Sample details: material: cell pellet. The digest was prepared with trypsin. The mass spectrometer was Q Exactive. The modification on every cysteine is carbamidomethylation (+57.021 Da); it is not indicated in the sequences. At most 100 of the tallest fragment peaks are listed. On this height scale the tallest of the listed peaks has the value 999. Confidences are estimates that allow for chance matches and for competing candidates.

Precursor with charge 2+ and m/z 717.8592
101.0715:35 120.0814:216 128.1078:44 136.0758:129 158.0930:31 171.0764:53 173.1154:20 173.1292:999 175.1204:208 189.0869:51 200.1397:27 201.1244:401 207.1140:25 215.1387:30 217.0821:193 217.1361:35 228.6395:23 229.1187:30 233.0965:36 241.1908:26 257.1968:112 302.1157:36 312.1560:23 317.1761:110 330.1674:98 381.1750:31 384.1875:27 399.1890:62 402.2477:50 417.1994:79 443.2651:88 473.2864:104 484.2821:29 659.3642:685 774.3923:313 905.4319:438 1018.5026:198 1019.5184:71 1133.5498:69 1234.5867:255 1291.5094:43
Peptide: SITDLMDWANLR
Confidence: almost certain, 99%
Runners-up: none close
Modifications: none; Monoisotopic mass: 1433.6973 Da; Matched intensity: 75%; Backbone bonds with an ion: 9 of 11; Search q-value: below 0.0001; Measured neutral mass: 1433.704 Da; Order not shown by the fragments: S1-I2, N10-L11
Peak assignments:
173.1292 → a2
659.3642 → y5
905.4319 → y7
201.1244 → b2
774.3923 → y6
1234.5867 → y10
175.1204 → y1
217.0821 → TD internal
473.2864 → y4
330.1674 → ITD internal
417.1994 → b4
1133.5498 → y9
399.1890 → b4-H2O
189.0869 → TD-CO internal
402.2477 → y3
302.1157 → DW internal
158.0930 → y1-NH3
215.1387 → IT internal
229.1187 → DL internal
312.1560 → ITD-H2O internal